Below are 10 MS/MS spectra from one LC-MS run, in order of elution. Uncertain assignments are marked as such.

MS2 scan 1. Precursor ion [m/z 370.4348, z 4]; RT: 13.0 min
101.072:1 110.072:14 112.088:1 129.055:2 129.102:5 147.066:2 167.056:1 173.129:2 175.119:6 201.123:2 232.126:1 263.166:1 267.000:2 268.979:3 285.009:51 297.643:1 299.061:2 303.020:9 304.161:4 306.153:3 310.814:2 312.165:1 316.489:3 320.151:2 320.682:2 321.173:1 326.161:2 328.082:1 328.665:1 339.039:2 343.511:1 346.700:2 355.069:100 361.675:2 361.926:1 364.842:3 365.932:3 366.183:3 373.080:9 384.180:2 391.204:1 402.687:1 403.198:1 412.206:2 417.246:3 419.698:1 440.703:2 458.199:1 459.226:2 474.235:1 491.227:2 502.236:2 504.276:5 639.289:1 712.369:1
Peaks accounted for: y1 +R 175.119; y2 +E 304.161; y3 +L 417.246; y4 +S 504.276; y5²⁺ +H 321.173; y6 +A 712.369; b6 639.289; b6²⁺ 320.151; b7²⁺ +Q 384.180; b8²⁺ +A 419.698; y5-H2O²⁺ 312.165; y7-NH3²⁺ 412.206; p-H2O⁴⁺ 365.932; p-NH3⁴⁺ 366.183; immonium Q 101.072; immonium H 110.072; immonium R-NH3 112.088
Top hit: GSRGQH[+15.9949]QAHSLER
P(correct): 35%

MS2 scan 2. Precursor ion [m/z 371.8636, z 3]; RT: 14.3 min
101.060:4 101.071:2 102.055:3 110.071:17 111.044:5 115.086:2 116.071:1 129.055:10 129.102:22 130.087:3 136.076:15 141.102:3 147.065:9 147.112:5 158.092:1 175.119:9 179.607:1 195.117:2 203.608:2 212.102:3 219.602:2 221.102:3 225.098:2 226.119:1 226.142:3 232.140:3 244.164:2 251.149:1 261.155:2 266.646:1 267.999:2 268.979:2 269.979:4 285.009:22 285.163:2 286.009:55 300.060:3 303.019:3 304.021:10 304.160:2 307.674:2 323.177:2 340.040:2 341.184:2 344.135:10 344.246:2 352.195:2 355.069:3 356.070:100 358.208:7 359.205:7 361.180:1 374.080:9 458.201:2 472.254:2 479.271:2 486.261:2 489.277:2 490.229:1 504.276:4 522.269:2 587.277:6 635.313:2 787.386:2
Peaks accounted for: y1 +K 147.112; y2 +N 261.155; y3 +P 358.208; y3²⁺ 179.607; y4 +N 472.254; y5 +Y 635.313; b4 479.271; y1-H2O 129.102; y1-NH3 130.087; y3-NH3 341.184; immonium H 110.071; immonium Y 136.076
Top hit: KH[+57.0215]GVYNPNK
P(correct): 35%

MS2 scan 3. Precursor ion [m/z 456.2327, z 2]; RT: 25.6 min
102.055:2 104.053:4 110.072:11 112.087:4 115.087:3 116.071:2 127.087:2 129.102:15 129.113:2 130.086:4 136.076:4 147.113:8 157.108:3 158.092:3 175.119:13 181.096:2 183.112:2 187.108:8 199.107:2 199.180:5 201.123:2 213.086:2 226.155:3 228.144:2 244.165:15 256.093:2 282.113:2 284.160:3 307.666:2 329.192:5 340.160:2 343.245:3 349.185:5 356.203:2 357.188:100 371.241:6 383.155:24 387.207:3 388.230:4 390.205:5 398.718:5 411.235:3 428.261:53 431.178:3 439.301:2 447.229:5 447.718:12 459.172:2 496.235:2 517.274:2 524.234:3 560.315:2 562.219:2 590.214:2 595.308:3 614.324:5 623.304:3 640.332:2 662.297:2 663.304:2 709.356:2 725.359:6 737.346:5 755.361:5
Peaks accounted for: no ion series assigned
Top hit: no peptide assigned

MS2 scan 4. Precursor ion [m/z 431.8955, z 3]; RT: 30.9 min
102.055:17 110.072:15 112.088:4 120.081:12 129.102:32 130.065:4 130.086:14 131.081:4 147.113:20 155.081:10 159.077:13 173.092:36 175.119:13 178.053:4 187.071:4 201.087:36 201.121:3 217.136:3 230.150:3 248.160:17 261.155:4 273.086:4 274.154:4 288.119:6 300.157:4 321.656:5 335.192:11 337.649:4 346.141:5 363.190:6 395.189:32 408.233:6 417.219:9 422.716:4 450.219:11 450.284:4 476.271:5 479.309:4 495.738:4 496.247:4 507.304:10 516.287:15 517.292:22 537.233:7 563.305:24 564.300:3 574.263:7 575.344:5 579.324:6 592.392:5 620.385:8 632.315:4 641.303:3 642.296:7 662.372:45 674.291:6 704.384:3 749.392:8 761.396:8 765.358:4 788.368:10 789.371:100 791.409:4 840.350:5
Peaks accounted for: y1 +K 147.113; y2 +T 248.160; y4 +C[+57.0215]T[+27.9949] 537.233; y5 +H 674.291; y5²⁺ 337.649; b4 408.233; b5 +V 507.304; b6 +L 620.385; y1-H2O 129.102; y1-NH3 130.086; y2-H2O 230.150; a5 479.309; a6 592.392; immonium H 110.072; immonium R-NH3 112.088
Top hit: RPPGVLHC[+57.0215]T[+27.9949]TK
P(correct): 90%
Error: -1.0 ppm

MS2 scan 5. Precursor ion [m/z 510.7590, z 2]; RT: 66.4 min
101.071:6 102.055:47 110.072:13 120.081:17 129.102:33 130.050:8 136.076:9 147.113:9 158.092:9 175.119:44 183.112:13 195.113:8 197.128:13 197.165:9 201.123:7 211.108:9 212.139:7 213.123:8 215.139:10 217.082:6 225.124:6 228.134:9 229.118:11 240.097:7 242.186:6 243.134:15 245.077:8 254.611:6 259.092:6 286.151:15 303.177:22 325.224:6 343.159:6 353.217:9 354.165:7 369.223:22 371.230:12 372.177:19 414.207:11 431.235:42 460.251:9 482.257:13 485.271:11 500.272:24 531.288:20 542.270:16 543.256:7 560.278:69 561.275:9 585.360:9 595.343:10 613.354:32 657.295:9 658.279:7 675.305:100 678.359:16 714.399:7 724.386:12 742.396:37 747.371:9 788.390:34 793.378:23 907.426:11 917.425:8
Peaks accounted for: y1 +R 175.119; y4 +S[+27.9949]AV 460.251; y5 +A 531.288; y6 +F 678.359; y7 +D 793.378; y8 +N 907.426; b2 +LN 228.134; b3 +D 343.159; y1-NH3 158.092; b2-NH3 211.108; b5-H2O 543.256; b6-H2O 658.279; immonium F 120.081
Top hit: LNDFAS[+27.9949]AVR
P(correct): 85%
Error: -0.2 ppm

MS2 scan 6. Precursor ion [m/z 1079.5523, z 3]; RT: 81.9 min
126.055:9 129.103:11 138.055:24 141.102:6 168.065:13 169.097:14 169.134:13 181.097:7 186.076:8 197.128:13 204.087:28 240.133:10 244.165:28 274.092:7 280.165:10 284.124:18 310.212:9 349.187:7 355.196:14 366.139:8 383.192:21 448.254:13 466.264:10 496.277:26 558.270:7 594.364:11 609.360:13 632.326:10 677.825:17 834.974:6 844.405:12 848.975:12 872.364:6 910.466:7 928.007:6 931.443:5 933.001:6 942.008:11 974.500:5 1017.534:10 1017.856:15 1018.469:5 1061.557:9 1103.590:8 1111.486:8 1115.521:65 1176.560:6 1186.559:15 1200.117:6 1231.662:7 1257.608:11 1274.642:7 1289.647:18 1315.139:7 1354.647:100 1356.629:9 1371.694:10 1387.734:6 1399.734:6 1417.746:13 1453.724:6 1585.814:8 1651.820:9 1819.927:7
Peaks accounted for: y2 +PK 244.165; y6 632.326; y8 +PD 844.405; y9 +S 931.443; y10 +S 1018.469; y11 +P 1115.521; y11²⁺ 558.270; y12 +A 1186.559; y13 +A 1257.608; y14 +P 1354.647; y14²⁺ 677.825; y15 +V 1453.724; y17 +PT 1651.820; y19 +PA 1819.927; y19²⁺ 910.466; y20²⁺ +K 974.500; y24²⁺ 1200.117; b3 +ADP 284.124; b4 +V 383.192; b5 +L 496.277; b6 +L 609.360; b11 1176.560; b12 +L 1289.647; b13 +K 1417.746; b18²⁺ 942.008; b21²⁺ +PAA 1061.557; y1-H2O 129.103; y3-H2O 355.196; b13-H2O 1399.734; b18-H2O²⁺ 933.001; b20-NH3²⁺ 1017.534; PA-CO internal 141.102; PA internal 169.097; PV-CO internal 169.134; PV internal 197.128; PAA internal 240.133; PVL internal 310.212; PAPTV internal 466.264
Top hit: ADPVLLNN[+0.9840]HSNLKPAPTVPAAPSSPDATSEPK
P(correct): 50%
Not ruled out: ADPVLLN[+0.9840]NHSNLKPAPTVPAAPSSPDATSEPK 40%; ADPVLLNNHSN[+0.9840]LKPAPTVPAAPSSPDATSEPK 5%

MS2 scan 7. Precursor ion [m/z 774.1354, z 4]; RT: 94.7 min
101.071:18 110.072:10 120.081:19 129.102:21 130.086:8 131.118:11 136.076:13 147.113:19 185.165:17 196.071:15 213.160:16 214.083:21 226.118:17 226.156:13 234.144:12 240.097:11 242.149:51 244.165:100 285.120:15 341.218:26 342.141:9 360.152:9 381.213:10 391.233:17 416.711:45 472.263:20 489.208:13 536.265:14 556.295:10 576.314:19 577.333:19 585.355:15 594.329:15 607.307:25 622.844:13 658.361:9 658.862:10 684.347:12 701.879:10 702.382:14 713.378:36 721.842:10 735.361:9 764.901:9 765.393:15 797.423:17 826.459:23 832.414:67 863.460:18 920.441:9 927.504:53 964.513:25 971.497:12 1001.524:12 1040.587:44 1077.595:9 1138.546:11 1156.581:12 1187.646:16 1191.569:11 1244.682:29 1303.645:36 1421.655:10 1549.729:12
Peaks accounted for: y1 +K 147.113; y2 +S 234.144; y6 536.265; y7 +A 607.307; y8 +Q 735.361; y9 +P 832.414; y9²⁺ 416.711; y18²⁺ 920.441; b2 +LQ 242.149; b3 +V 341.218; b4 +M 472.263; y1-H2O 129.102; y1-NH3 130.086; immonium Q 101.071
Top hit: LQVMIQPSEDIVRPEN[+0.9840]GPEQPQAGSSASK
P(correct): 75%

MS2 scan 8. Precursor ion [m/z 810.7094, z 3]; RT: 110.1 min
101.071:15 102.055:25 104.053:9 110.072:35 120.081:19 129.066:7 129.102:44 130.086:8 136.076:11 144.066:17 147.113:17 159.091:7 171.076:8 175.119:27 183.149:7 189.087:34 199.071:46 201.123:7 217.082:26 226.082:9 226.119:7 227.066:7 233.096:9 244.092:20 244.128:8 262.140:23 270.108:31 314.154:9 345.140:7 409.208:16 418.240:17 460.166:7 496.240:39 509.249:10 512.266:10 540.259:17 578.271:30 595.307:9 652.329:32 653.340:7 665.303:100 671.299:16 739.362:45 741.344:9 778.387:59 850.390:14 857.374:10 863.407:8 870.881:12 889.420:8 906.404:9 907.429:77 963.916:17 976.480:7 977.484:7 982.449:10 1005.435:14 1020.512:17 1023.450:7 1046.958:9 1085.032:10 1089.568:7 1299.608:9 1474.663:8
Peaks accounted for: y1 +R 175.119; y4 +GSV 418.240; y5 +C[+57.0215] 578.271; y6 +S 665.303; y7 +L 778.387; y8 +E 907.429; y9 +I 1020.512; y11 +KC[+47.9847] 1299.608; b2 +DT 217.082; b4 +AG 345.140; b5 +D 460.166; y8-H2O 889.420; b2-H2O 199.071; b3-H2O 270.108; a2 189.087; AG-CO internal 101.071; AG internal 129.066; LS internal 201.123; GSV-H2O internal 226.119; AGD internal 244.092; GSV internal 244.128; immonium E 102.055
Top hit: DTAGDASESALLKC[+47.9847]IELSC[+57.0215]GSVR
P(correct): 85%
Error: +0.6 ppm

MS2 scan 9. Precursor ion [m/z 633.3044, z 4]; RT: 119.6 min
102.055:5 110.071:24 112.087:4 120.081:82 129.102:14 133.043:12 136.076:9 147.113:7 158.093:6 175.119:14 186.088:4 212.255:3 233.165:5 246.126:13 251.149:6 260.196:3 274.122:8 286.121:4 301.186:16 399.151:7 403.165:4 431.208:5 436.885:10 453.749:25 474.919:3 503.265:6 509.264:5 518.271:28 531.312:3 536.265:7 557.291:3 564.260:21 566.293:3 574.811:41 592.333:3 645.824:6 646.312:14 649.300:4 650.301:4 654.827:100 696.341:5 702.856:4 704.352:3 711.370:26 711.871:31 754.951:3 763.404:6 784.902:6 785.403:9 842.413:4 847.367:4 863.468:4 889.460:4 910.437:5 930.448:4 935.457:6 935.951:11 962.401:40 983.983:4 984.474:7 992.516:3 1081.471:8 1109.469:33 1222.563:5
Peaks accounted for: y1 +R 175.119; y4 +FNR 592.333; y7²⁺ +GKE 453.749; y8²⁺ +E 518.271; y9²⁺ +L 574.811; y10²⁺ +C[+57.0215] 654.827; y10³⁺ 436.885; y11²⁺ +L 711.370; y12²⁺ +F 784.902; y13²⁺ +D 842.413; y15²⁺ +GE 935.457; y16²⁺ +P 983.983; b5 564.260; b8 +PGE 847.367; b9 +D 962.401; b10 +F 1109.469; b11 +L 1222.563; y1-NH3 158.093; y5-NH3 704.352; y7-NH3 889.460; y8-H2O²⁺ 509.264; y9-NH3²⁺ 566.293; y10-H2O²⁺ 645.824; y10-NH3²⁺ 646.312; y11-NH3²⁺ 702.856; a3 286.121; a5 536.265; a10 1081.471; LC[+57.0215]-CO internal 246.126; IH internal 251.149; LC[+57.0215] internal 274.122; PGED internal 399.151; C[+57.0215]LE internal 403.165; immonium E 102.055; immonium H 110.071; immonium R-NH3 112.087; immonium F 120.081; immonium C(cam) 133.043; y11²⁺ iso1 711.871; y12²⁺ iso1 785.403; y15²⁺ iso1 935.951
Top hit: C[+39.9949]GIIHPGEDFLC[+57.0215]LEGKEFNRR
P(correct): 45%

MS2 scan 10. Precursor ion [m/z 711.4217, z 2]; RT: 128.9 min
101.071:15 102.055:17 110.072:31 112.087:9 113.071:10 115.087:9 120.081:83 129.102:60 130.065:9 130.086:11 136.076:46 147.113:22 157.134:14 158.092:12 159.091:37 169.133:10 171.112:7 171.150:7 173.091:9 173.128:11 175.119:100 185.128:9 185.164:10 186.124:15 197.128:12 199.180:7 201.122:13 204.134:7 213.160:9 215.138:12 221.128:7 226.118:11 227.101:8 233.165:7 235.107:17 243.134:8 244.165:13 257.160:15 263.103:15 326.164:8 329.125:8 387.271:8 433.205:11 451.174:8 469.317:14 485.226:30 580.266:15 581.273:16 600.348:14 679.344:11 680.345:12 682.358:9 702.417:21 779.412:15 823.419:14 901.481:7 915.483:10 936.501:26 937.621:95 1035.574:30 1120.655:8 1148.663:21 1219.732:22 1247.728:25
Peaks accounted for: y1 +R 175.119; y3 +LV 387.271; y8 937.621; y8²⁺ 469.317; b2 +[+27.9949]-NW 329.125; b3 +R 485.226; b6 +PQL 823.419; b7 +L 936.501; b8 +V 1035.574; b9 +L 1148.663; b10 +V 1247.728; y1-NH3 158.092; y2-NH3 257.160; a10 1219.732; p-H2O²⁺ 702.417; immonium Q 101.071; immonium R-NH3 112.087; immonium W 159.091
Top hit: [+27.9949]-NWRPQLLVLVR
P(correct): 65%

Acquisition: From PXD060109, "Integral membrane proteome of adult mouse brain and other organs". Species of origin: Mus musculus. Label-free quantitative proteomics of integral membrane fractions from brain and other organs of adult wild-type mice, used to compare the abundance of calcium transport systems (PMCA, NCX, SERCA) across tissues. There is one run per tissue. Conditions of this sample: genotype: wild type; material: forebrain; extract: integral membrane fraction (carbonate-extracted); time: adult. Protease for the digest: trypsin.